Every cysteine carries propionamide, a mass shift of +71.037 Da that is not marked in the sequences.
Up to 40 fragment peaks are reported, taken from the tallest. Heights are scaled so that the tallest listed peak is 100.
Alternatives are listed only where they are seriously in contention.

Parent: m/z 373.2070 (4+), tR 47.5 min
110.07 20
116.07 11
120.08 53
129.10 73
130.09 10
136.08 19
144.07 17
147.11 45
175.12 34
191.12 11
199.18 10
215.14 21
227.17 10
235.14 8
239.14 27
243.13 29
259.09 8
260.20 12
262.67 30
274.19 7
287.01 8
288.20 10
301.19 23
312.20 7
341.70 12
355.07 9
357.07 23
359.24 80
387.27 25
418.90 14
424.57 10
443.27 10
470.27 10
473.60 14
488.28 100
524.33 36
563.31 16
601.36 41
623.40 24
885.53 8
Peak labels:
y1 +R: 175.12
y2 +V: 274.19
y3 +L: 387.27
y4 +H: 524.33
y4++: 262.67
y5 +V: 623.40
y5++: 312.20
y7 +YV: 885.53
y7++: 443.27
y10+++ +KEE: 424.57
y11+++ +F: 473.60
y9-H2O++: 563.31
a2: 191.12
imm(H): 110.07
imm(F): 120.08
imm(Y): 136.08
Possible sequences:
  AFKEEYVVHLVR	strong, 90%
Calculated monoisotopic mass: 1488.8089 Da
Precursor error: -6.7 ppm
Matched intensity: 35%
Cleavages seen: 8 of 11
Protein: Large ribosomal subunit protein mL39 (MRPL39, A0A3Q1M488)
Location: 154-165
Taxon: Bos taurus
Neutral mass: 1488.799 Da
Residues the ladder does not order: K3-E5, Y6-V7

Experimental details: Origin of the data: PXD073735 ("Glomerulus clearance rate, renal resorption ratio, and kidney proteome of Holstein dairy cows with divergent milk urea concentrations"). The specimen is from Bos taurus. Sample conditions: strain: German Holstein; material: kidney cortex and medulla; medium: total mixed ration, 15% crude protein. Cleavage enzyme: trypsin. For these measurements the instrument was Q Exactive HF.